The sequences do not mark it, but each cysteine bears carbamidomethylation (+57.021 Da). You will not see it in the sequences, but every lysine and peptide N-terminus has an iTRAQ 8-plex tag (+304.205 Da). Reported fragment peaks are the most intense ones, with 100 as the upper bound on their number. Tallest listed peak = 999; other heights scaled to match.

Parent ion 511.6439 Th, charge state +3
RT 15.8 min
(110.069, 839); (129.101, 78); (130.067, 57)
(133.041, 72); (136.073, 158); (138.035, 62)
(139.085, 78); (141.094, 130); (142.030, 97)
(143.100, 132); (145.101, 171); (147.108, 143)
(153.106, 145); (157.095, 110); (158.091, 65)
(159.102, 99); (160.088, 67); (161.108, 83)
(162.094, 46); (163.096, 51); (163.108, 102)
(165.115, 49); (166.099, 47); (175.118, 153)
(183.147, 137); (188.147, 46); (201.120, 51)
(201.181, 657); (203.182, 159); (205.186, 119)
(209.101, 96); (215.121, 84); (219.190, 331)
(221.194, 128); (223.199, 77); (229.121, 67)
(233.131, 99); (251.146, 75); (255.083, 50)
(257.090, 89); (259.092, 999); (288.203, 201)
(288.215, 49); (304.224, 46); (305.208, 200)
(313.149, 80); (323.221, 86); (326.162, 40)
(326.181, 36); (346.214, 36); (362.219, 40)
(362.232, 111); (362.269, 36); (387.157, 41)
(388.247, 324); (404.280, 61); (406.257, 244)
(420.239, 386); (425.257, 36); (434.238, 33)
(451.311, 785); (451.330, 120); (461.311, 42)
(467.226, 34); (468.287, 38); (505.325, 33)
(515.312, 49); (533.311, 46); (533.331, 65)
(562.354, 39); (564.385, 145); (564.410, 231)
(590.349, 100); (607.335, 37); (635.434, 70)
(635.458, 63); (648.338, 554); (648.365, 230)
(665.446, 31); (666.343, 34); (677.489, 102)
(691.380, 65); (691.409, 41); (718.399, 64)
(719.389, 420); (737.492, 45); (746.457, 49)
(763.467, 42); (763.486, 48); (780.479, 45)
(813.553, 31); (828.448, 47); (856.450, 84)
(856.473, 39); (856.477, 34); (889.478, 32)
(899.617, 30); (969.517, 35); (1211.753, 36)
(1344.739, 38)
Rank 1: DIDAHLLK (strong) / DIDAHLIK (very weak)
Leucine and isoleucine cannot be told apart here.
Mods: only the fixed ones | Monoisotopic mass: 1531.9184 Da | Error: -5.5 ppm | Share of listed intensity explained: 25% | Backbone bonds with an ion: 6 of 7 | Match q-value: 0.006 | Observed mass: 1531.910 Da
What each peak is (first sequence):
- 110.069: imm H
- 420.239: b1
- 451.311: y1
- 505.325: a2
- 515.312: b2-H2O
- 533.331: b2
- 564.410: y2
- 677.489: y3
- 719.389: b4
- 828.448: a5
- 856.450: b5
- 969.517: b6

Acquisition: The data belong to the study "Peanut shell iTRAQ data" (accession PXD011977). Species: Arachis hypogaea. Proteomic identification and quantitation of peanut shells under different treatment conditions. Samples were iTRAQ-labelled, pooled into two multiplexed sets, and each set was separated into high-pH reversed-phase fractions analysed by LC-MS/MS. Conditions of this sample: run type: fraction series; material: shell; extract: high-pH reversed-phase peptide fraction; itraq channels: mixed treatment conditions. Cleavage enzyme: trypsin. MS/MS acquired on TripleTOF 5600.